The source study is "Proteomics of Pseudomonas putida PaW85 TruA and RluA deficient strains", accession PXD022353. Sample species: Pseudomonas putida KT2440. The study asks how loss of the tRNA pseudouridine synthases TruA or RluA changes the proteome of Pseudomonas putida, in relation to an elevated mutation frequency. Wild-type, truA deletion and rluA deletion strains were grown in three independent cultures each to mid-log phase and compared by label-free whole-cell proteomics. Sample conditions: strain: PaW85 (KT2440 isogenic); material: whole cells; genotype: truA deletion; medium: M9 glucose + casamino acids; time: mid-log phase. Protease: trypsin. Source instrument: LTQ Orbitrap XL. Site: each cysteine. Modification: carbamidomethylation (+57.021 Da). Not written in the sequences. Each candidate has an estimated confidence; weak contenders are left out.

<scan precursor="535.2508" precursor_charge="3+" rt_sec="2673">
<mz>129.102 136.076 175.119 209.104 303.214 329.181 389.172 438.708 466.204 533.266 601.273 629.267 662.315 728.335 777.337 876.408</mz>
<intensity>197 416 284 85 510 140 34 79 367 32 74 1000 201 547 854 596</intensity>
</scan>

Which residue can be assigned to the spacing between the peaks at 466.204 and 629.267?
Subtraction gives 163.063, which matches the residue mass of tyrosine (Y) (163.063).

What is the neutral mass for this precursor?
Neutral mass: 1602.731 Da; formula: (m/z − 1.00728) × 3.

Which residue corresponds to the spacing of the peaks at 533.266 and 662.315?
The residue matching the gap of 129.049 is glutamate (E), residue mass 129.043.

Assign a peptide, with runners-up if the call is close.
HAEGAYVVDEDDKR (prob. 0.99)

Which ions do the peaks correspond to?
629.267: b6; 777.337: y6; 876.408: y7; 728.335: b7; 303.214: y2; 136.076: imm(Y); 466.204: b5; 175.119: y1; 662.315: y5; 209.104: b2; 438.708: y7^2+; 601.273: a6; 389.172: y6^2+; 533.266: y4